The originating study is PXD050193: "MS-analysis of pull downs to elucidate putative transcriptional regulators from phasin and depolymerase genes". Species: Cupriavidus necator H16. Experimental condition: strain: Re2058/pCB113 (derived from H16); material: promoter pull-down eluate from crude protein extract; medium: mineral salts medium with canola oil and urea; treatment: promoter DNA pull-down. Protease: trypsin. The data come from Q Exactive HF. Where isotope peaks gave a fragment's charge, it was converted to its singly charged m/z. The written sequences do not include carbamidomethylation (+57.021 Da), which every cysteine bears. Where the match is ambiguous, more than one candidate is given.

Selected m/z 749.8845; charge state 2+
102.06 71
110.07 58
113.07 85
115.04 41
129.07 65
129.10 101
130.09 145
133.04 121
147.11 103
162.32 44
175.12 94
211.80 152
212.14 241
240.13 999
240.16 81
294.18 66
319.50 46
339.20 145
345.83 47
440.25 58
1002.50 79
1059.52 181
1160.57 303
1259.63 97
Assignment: [Delta:H(2)C(2)]-VNVTGGGETGQAGAVR
Est. probability: 40%
Not ruled out: something else (60%)
Ions assigned:
y1	175.12
y11	1002.50
y12	1059.52
y13	1160.57
y14	1259.63
b2	240.13
b3	339.20
b4	440.25
a2	212.14
internal-AG	129.07
Imm-E	102.06